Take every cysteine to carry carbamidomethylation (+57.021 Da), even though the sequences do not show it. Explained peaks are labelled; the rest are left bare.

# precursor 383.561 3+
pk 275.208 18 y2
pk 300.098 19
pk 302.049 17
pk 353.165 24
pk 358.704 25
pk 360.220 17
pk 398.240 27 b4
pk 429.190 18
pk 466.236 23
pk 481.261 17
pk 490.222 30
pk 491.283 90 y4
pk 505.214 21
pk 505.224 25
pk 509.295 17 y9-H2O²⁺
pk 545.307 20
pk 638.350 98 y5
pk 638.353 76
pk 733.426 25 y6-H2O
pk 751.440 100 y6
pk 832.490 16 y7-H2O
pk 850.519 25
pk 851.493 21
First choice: LGQVLFTDKK
Confidence: firm, 99%
Molecular formula: C53H89N13O15
Theoretical neutral mass: 1147.6601 Da
Matched intensity: 51%
Bond coverage: 4 of 9
Measured neutral mass: 1147.661 Da
Order not fixed by the main ion series: L1-V4, T7-D8

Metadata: The proteins had been digested by trypsin. The mass spectrometer was timsTOF HT.